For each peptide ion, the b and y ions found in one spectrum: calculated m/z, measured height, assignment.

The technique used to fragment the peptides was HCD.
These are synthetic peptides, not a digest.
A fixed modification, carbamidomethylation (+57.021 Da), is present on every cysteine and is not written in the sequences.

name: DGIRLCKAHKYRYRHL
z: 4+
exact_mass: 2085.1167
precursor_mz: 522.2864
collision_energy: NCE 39
peakList:
- [132.102, 31, "y1"]
- [173.056, 9, "b2"]
- [269.161, 24, "y2"]
- [391.553, 22, "y8^3+"]
- [415.232, 18, "y9^3+"]
- [442.241, 33, "b4"]
- [454.248, 15, "y6^2+"]
- [457.747, 18, "b8^2+"]
- [500.273, 9, "b12^3+"]
- [511.274, 8, "y11^3+"]
- [518.296, 63, "y7^2+"]
- [555.325, 17, "b5"]
- [586.825, 90, "y8^2+"]
- [601.002, 39, "y13^3+"]
- [622.344, 100, "y9^2+"]
- [638.697, 23, "y14^3+"]
- [657.704, 54, "y15^3+"]
- [686.391, 27, "y10^2+"]
- [715.356, 34, "b6"]
- [766.407, 16, "y11^2+"]
- [822.949, 10, "y12^2+"]
- [831.438, 14, "b13^2+"]
- [843.451, 21, "b7"]

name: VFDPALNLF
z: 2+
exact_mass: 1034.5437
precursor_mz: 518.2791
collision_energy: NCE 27
peakList:
- [166.086, 100, "y1"]
- [247.144, 15, "b2"]
- [279.170, 37, "y2"]
- [362.171, 15, "b3"]
- [530.261, 29, "b5"]
- [643.345, 37, "b6"]
- [757.388, 77, "b7"]

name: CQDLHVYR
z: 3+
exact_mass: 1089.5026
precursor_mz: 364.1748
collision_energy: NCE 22
peakList:
- [175.119, 12, "y1"]
- [219.129, 4, "y3^2+"]
- [287.658, 66, "y4^2+"]
- [289.096, 13, "b2"]
- [327.637, 23, "b5^2+"]
- [338.182, 43, "y2"]
- [344.200, 100, "y5^2+"]
- [377.171, 4, "b6^2+"]
- [401.714, 75, "y6^2+"]
- [404.123, 41, "b3"]
- [437.251, 92, "y3"]
- [465.743, 19, "y7^2+"]
- [517.208, 8, "b4"]
- [574.310, 16, "y4"]
- [654.266, 5, "b5"]
- [687.394, 4, "y5"]

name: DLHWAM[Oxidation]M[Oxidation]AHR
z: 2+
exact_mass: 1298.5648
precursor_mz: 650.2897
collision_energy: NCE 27
peakList:
- [175.119, 31, "y1"]
- [229.118, 5, "b2"]
- [312.178, 8, "y2"]
- [366.177, 88, "b3"]
- [383.215, 6, "y3"]
- [467.705, 5, "y7^2+"]
- [530.250, 4, "y4"]
- [536.234, 100, "y8^2+"]
- [552.257, 23, "b4"]
- [592.776, 30, "y9^2+"]
- [623.294, 13, "b5"]
- [677.286, 14, "y5"]
- [748.323, 43, "y6"]
- [770.329, 6, "b6"]
- [934.402, 62, "y7"]
- [1125.460, 4, "b9"]

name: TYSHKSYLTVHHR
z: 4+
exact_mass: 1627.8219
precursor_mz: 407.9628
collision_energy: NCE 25
peakList:
- [156.593, 2, "y2^2+"]
- [175.119, 13, "y1"]
- [225.122, 14, "y3^2+"]
- [265.118, 6, "b2"]
- [274.656, 4, "y4^2+"]
- [309.156, 1, "b5^2+"]
- [312.178, 14, "y2"]
- [325.180, 6, "y5^2+"]
- [338.182, 1, "y8^3+"]
- [380.881, 3, "y9^3+"]
- [381.722, 7, "y6^2+"]
- [426.567, 24, "y10^3+"]
- [449.237, 24, "y3"]
- [455.578, 100, "y11^3+"]
- [463.254, 7, "y7^2+"]
- [489.209, 1, "b4"]
- [490.745, 2, "b8^2+"]
- [506.770, 20, "y8^2+"]
- [509.932, 57, "y12^3+"]
- [541.269, 2, "b9^2+"]
- [548.305, 9, "y4"]
- [570.817, 25, "y9^2+"]
- [639.347, 3, "y10^2+"]
- [649.353, 11, "y5"]
- [659.333, 1, "b11^2+"]
- [682.863, 3, "y11^2+"]
- [704.336, 1, "b6"]
- [762.437, 3, "y6"]
- [925.500, 1, "y7"]
- [980.484, 1, "b8"]
- [1012.532, 2, "y8"]

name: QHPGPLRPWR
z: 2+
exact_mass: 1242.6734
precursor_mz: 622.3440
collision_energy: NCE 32
peakList:
- [175.119, 31, "y1"]
- [266.125, 29, "b2"]
- [363.178, 2, "b3"]
- [458.251, 16, "y3"]
- [489.785, 100, "y8^2+"]
- [535.288, 3, "b9^2+"]
- [558.315, 15, "y9^2+"]
- [786.437, 3, "b7"]
- [824.489, 3, "y6"]
- [881.510, 3, "y7"]
- [978.563, 65, "y8"]
- [1069.569, 8, "b9"]

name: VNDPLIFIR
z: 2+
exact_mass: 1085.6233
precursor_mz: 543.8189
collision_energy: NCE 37
peakList:
- [175.119, 14, "y1"]
- [214.119, 14, "b2"]
- [288.203, 5, "y2"]
- [329.146, 9, "b3"]
- [379.750, 7, "y6^2+"]
- [426.198, 1, "b4"]
- [435.271, 24, "y3"]
- [437.263, 1, "y7^2+"]
- [539.282, 1, "b5"]
- [548.355, 27, "y4"]
- [652.366, 1, "b6"]
- [661.440, 19, "y5"]
- [758.492, 100, "y6"]
- [873.519, 13, "y7"]
- [987.562, 7, "y8"]

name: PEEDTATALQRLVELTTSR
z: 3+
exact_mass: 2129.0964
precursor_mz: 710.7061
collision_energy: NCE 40
peakList:
- [175.119, 60, "y1"]
- [227.103, 100, "b2"]
- [262.151, 8, "y2"]
- [356.145, 22, "b3"]
- [363.199, 11, "y3"]
- [464.246, 12, "y4"]
- [471.172, 19, "b4"]
- [537.817, 5, "y9^2+"]
- [577.330, 33, "y5"]
- [601.846, 7, "y10^2+"]
- [606.796, 4, "b11^2+"]
- [658.388, 14, "y11^2+"]
- [693.907, 16, "y12^2+"]
- [706.373, 17, "y6"]
- [744.431, 30, "y13^2+"]
- [779.949, 32, "y14^2+"]
- [805.441, 14, "y7"]
- [830.473, 88, "y15^2+"]
- [887.987, 46, "y16^2+"]
- [918.525, 16, "y8"]
- [952.508, 93, "y17^2+"]
- [1017.029, 81, "y18^2+"]

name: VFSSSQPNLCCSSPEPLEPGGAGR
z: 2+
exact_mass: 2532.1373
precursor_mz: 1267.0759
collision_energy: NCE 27
peakList:
- [175.119, 3, "y1"]
- [232.140, 6, "y2"]
- [247.144, 4, "b2"]
- [303.178, 2, "y3"]
- [334.176, 2, "b3"]
- [360.199, 3, "y4"]
- [417.220, 3, "y5"]
- [421.208, 1, "b4"]
- [508.240, 2, "b5"]
- [514.273, 100, "y6"]
- [636.299, 9, "b6"]
- [643.316, 15, "y7"]
- [756.400, 1, "y8"]
- [787.340, 1, "y15^2+"]
- [847.394, 2, "b8"]
- [853.453, 38, "y9"]
- [949.430, 20, "y18^2+"]
- [960.479, 5, "b9"]
- [982.495, 2, "y10"]
- [1013.459, 1, "y19^2+"]
- [1056.975, 1, "y20^2+"]
- [1079.548, 24, "y11"]
- [1120.509, 2, "b10"]
- [1144.008, 1, "y22^2+"]
- [1166.580, 7, "y12"]
- [1253.612, 6, "y13"]
- [1280.540, 2, "b11"]
- [1367.572, 2, "b12"]
- [1413.643, 7, "y14"]
- [1454.604, 3, "b13"]
- [1573.673, 9, "y15"]
- [1680.699, 2, "b15"]
- [1686.757, 3, "y16"]
- [1800.800, 1, "y17"]
- [1897.853, 12, "y18"]

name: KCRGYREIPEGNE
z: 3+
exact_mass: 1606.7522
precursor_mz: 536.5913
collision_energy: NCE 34
peakList:
- [148.060, 93, "y1"]
- [223.121, 1, "b3^2+"]
- [262.103, 15, "y2"]
- [289.133, 1, "b2"]
- [319.125, 4, "y3"]
- [411.214, 8, "b6^2+"]
- [445.234, 4, "b3"]
- [475.735, 56, "b7^2+"]
- [502.255, 1, "b4"]
- [532.277, 80, "b8^2+"]
- [545.220, 5, "y5"]
- [580.803, 11, "b9^2+"]
- [645.325, 90, "b10^2+"]
- [658.304, 1, "y6"]
- [665.319, 16, "b5"]
- [673.835, 100, "b11^2+"]
- [730.857, 87, "b12^2+"]
- [821.420, 1, "b6"]

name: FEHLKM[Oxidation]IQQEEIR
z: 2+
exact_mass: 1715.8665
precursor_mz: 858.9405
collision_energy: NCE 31
peakList:
- [175.119, 15, "y1"]
- [288.203, 23, "y2"]
- [414.177, 100, "b3"]
- [417.246, 8, "y3"]
- [527.261, 40, "b4"]
- [546.288, 5, "y4"]
- [652.356, 7, "y10^2+"]
- [655.356, 17, "b5"]
- [674.347, 9, "y5"]
- [720.885, 61, "y11^2+"]
- [785.406, 10, "y12^2+"]
- [802.392, 29, "b6"]
- [802.405, 29, "y6"]
- [915.476, 28, "b7"]
- [915.489, 28, "y7"]
- [1043.534, 3, "b8"]
- [1062.525, 25, "y8"]
- [1190.620, 34, "y9"]
- [1303.704, 12, "y10"]
- [1440.763, 3, "y11"]